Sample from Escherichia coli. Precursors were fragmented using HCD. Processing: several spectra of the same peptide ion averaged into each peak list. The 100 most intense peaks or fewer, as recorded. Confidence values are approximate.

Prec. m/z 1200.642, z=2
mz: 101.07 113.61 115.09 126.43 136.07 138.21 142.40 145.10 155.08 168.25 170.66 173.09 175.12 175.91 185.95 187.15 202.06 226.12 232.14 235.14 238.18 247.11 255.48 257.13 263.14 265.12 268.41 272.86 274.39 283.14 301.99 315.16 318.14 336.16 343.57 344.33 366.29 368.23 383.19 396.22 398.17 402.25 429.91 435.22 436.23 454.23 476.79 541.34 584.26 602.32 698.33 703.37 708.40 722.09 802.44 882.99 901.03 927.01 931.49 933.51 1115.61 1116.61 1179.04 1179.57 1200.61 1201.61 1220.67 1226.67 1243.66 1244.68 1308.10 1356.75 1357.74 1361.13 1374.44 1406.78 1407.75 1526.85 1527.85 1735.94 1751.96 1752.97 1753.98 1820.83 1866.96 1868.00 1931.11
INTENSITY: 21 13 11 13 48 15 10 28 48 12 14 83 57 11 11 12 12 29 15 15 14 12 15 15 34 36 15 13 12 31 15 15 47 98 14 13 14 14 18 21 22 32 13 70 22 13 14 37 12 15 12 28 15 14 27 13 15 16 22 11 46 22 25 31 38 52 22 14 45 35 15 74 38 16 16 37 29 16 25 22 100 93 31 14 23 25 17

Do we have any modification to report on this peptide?
Yes. Mods: oxidation on F3.

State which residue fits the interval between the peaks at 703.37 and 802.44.
Measured gap 99.07 versus residue mass 99.07: a match to valine (V).

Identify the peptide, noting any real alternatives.
  ATF[+15.9949]VVDPQGIIQAIEVTAEGIGR	0.99

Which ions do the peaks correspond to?
  101.07 immonium Q
  145.10 a2
  155.08 b2-H2O
  173.09 b2
  175.12 y1
  226.12 internal PQ
  232.14 y2
  235.14 internal F[+15.9949]V-CO
  247.11 internal TF[+15.9949]-H2O
  263.14 internal F[+15.9949]V
  265.12 internal TF[+15.9949]
  283.14 internal PQG
  318.14 b3-H2O
  336.16 b3
  396.22 internal PQGI
  398.17 internal DPQG
  402.25 y4
  435.22 b4
  436.23 b4 isotope
  602.32 y6
  703.37 y7
  802.44 y8
  1115.61 y11
  1116.61 y11 isotope
  1243.66 y12
  1244.68 y12 isotope
  1526.85 y15
  1527.85 y15 isotope
  1751.96 y17
  1752.97 y17 isotope
  1753.98 y17 2nd isotope

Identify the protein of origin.
Alkyl hydroperoxide reductase C (ahpC, P0AE08), residues 121 to 143.

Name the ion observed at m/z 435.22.
Assignment for m/z 435.22: b4, i.e. the first 4 residues (ATFV), charge 1+.

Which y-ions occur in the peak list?
y1, y2, y4, y6, y7, y8, y11, y12, y15 and y17.

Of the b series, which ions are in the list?
b2, b3 and b4.